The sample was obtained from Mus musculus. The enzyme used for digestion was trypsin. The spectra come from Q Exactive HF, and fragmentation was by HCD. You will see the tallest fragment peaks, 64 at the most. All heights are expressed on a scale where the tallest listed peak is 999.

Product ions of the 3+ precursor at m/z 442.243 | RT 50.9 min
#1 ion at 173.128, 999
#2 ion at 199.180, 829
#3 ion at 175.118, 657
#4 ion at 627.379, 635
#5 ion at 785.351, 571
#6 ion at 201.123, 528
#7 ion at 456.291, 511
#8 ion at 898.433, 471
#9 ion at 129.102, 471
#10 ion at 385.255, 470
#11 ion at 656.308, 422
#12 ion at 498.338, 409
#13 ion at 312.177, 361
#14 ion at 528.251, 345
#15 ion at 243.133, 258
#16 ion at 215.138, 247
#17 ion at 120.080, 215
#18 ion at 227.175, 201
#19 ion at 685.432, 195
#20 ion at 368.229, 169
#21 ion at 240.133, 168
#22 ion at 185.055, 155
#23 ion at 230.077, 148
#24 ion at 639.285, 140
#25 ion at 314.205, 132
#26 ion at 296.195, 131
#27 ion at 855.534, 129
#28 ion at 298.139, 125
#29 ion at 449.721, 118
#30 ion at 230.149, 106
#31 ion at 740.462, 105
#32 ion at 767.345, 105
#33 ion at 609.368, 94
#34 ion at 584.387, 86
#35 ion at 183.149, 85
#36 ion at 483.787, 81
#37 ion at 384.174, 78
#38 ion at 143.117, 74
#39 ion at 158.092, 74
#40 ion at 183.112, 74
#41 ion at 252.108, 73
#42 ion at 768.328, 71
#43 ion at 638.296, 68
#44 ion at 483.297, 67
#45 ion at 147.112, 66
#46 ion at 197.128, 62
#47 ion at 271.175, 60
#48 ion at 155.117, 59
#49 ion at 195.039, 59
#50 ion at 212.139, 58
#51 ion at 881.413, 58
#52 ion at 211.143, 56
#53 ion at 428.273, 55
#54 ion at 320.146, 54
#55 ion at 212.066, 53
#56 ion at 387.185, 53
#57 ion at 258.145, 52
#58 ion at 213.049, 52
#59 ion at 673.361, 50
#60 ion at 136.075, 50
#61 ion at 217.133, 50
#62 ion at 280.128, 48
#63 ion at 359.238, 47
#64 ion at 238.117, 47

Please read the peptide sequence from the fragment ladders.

The precursor ion at m/z 442.243 carries charge 3+, so its neutral mass is 1323.707 Da.

Beginning at water plus a proton (19.018), read the y ions from the C-terminus:
y1 175.118: +156.100 = R
y2 312.177: +137.059 = H
y4 528.251: +216.074 = perhaps D + T, or E + S (order unknown)
y5 656.308: +128.057 = Q
y6 785.351: +129.043 = E
y7 898.433: +113.082 = L/I
Taking the last y ion from MH+ leaves 426.28 = a gap (residues unknown)

b series, read from the N-terminus, starting from a proton (1.007):
b2 227.175: +226.168 = a gap consistent with L/I + L/I
b3 314.205: +87.030 = S

Across the two ladders, b 314.205 to the complement of y 898.433: 113.08 = L/I

Putting the steps together: (226.168 Da)SLLEQ(216.074 Da)HR. This is not a full sequence. Any L could be I.

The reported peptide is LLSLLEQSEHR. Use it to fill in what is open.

LL accounts for the 226.168 gap (calc. 226.168).
SE accounts for the 216.074 gap (calc. 216.075).
Total: 1323.715 Da calculated, 1323.707 Da from the precursor.

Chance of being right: 0.99
Labelled peaks:
| m/z | ion |
|---|---|
| 158.092 | y1-NH3 |
| 175.118 | y1 |
| 199.180 | a2 |
| 227.175 | b2 |
| 296.195 | b3-H2O |
| 312.177 | y2 |
| 314.205 | b3 |
| 320.146 | y5-NH3++ |
| 384.174 | y6-H2O++ |
| 449.721 | y7++ |
| 528.251 | y4 |
| 638.296 | y5-H2O |
| 639.285 | y5-NH3 |
| 656.308 | y5 |
| 767.345 | y6-H2O |
| 768.328 | y6-NH3 |
| 785.351 | y6 |
| 881.413 | y7-NH3 |
| 898.433 | y7 |